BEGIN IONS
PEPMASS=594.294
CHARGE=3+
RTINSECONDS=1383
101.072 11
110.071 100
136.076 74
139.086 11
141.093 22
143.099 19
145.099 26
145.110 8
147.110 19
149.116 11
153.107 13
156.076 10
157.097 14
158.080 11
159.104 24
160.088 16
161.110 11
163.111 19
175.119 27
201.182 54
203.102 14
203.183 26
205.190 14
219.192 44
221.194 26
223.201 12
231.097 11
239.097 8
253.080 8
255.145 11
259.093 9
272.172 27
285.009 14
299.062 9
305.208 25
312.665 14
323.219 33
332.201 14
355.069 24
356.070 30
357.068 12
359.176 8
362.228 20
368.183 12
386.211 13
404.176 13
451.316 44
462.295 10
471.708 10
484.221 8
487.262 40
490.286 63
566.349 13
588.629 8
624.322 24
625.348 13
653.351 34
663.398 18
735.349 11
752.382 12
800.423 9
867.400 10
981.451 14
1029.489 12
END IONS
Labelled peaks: 175.119: y(1) | 272.172: y(2) | 386.211: y(3) | 487.262: y(4) | 624.322: y(5) | 312.665: y(5)^2 | 752.382: y(6) | 867.400: y(7) | 981.451: y(8) | 362.228: b(1) | 490.286: b(2) | 653.351: b(3) | 800.423: b(4) | 1029.489: b(6) | 255.145: y(2)-NH3 | 735.349: y(6)-NH3 | 368.183: y(6)-NH3^2 | 462.295: a(2) | 101.072: imm(Q) | 110.071: imm(H) | 136.076: imm(Y)
Top candidate: (itraq8)-GQYFNDQHTNPR [0.99]
Cleavages seen: 11 of 11
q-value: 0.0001
From protein: Peritrophin-44-like protein (C7M84_008578, A0A423T995)
Observed mass: 1779.860 Da
Termini: one end was not made by the enzyme
Order taken from the database: none

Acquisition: Source organism: Penaeus vannamei. The protease here was trypsin. Measurements were performed with Q Exactive HF as the instrument.